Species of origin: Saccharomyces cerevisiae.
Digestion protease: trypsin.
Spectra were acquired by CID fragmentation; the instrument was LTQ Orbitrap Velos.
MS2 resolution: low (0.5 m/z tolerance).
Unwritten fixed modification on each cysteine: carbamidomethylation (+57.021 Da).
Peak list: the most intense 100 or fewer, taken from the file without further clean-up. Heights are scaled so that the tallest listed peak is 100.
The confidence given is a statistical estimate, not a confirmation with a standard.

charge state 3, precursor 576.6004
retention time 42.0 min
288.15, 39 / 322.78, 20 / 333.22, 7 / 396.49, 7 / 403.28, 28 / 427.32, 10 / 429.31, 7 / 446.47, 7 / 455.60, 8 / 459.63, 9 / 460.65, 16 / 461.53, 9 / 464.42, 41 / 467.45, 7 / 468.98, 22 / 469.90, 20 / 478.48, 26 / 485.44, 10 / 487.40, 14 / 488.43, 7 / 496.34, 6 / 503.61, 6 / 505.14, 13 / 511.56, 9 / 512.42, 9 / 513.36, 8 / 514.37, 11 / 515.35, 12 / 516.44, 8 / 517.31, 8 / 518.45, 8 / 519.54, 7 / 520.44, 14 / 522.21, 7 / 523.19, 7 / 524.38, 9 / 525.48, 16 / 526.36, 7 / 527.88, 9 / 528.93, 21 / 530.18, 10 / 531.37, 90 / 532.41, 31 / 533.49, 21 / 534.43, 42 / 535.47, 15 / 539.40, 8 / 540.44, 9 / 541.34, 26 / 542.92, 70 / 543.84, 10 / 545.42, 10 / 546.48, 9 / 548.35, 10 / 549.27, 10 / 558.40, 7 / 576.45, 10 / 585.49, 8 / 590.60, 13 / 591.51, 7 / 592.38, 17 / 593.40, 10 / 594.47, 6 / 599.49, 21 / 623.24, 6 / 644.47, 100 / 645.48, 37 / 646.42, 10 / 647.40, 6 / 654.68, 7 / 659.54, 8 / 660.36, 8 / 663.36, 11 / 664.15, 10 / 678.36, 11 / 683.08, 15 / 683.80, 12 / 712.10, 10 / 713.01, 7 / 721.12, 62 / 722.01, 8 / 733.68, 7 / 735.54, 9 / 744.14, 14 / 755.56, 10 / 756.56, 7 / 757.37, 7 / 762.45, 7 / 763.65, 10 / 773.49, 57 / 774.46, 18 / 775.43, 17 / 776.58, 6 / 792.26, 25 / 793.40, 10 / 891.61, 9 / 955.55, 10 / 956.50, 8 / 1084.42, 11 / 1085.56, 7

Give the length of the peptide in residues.
14 residues.

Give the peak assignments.
y2 (288.15); y5^2 (322.78); b3 (333.22); y3 (403.28); y7^2 (468.98); b8^2 (478.48); y4 (531.37); y4+i (532.41); b9^2 (542.92); b10^2 (599.49); y5 (644.47); y5+i (645.48); b6-H2O (660.36); b11^2 (663.36); b6 (678.36); b12^2 (721.12); y12^2 (762.45); y6 (773.49); y6+i (774.46); b9 (1084.42); b9+i (1085.56)

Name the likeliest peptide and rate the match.
FGKDDDNYELQDIR
Certainty: 99%
Other possibilities: none found

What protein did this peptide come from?
Protein SKG6 (SKG6, P32900), residues 320 to 333.